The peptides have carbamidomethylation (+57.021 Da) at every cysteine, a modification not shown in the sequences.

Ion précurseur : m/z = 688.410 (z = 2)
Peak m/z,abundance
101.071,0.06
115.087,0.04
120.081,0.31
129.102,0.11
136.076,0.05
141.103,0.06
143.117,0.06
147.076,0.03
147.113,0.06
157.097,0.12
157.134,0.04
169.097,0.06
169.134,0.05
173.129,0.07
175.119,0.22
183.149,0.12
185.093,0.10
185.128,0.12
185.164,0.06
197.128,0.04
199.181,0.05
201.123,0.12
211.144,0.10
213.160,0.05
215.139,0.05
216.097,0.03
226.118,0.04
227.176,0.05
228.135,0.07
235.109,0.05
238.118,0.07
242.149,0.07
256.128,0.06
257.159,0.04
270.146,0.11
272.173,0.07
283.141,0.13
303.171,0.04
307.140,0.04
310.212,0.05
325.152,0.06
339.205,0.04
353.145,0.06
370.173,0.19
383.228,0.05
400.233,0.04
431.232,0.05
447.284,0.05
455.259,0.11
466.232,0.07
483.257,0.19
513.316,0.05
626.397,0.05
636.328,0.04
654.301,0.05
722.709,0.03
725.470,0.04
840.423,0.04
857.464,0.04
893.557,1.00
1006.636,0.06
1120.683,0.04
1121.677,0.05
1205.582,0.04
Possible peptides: {"SPANLPAVLLQPR": "99%"}
Modifications: none
Molecular formula: C62H106N18O17
Share of listed intensity explained: 64%
Precursor neutral mass: 1374.805 Da
Order taken from the database: S1-P2, P6-A7
Ion assignments:
| m/z | ion |
|---|---|
| 175.119 | y1 |
| 272.173 | y2 |
| 400.233 | y3 |
| 513.316 | y4 |
| 626.397 | y5 |
| 725.470 | y6 |
| 893.557 | y8 |
| 447.284 | y8^2 |
| 1006.636 | y9 |
| 1120.683 | y10 |
| 185.093 | b2 |
| 256.128 | b3 |
| 370.173 | b4 |
| 483.257 | b5 |
| 238.118 | b3-H2O |
| 353.145 | b4-NH3 |
| 466.232 | b5-NH3 |
| 157.097 | a2 |
| 228.135 | a3 |
| 455.259 | a5 |
| 141.103 | internal PA-CO |
| 169.097 | internal PA |
| 183.149 | internal LP-CO |
| 185.164 | internal VL-CO |
| 199.181 | internal LL-CO |
| 211.144 | internal LP |
| 213.160 | internal VL |
| 226.118 | internal QP |
| 227.176 | internal LL |
| 242.149 | internal LQ |
| 283.141 | internal PAN |
| 339.205 | internal LQP |
| 101.071 | immonium Q |

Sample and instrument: The biological material was derived from Homo sapiens. Recorded for this sample: material: prostate tissue, formalin-fixed paraffin-embedded; method: Super-SILAC spike-in standard, SAX fractionation, Q Exactive; extract: whole cell protein extract, FASP digest. Fragmentation: HCD.